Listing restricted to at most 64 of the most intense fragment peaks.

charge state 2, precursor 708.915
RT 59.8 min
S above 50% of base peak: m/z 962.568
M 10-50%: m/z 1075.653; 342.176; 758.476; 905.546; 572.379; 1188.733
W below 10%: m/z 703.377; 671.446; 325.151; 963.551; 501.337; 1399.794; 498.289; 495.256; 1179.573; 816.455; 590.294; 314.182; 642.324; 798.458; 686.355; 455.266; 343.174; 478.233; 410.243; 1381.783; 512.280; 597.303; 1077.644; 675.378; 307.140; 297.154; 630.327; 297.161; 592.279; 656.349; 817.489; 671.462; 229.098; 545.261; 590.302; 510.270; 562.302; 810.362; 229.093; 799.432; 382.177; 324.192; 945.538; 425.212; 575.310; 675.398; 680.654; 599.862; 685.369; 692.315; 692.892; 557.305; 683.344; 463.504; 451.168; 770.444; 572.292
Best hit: NNLLGFSVAQILK - firm
Mods: none; Formula: C65H109N17O18; Calculated mass: 1415.8136 Da; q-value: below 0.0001; Precursor neutral mass: 1415.815 Da
Fragment assignments: 229.093 b2, 314.182 a3, 325.151 b3-NH3, 342.176 b3, 455.266 b4, 495.256 b5-NH3, 501.337 y4, 512.280 b5, 572.379 y5, 642.324 b6-NH3, 671.446 y6, 758.476 y7, 905.546 y8, 945.538 y9-NH3, 962.568 y9, 1075.653 y10, 1188.733 y11

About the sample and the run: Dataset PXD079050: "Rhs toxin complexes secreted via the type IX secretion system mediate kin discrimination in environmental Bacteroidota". Sampled organism(s): Chryseobacterium nematophagum. The sample: material: culture supernatant (secreted proteins); time: overnight culture; extract: TCA precipitation. The proteins had been digested by trypsin. Instrument for these spectra: timsTOF HT.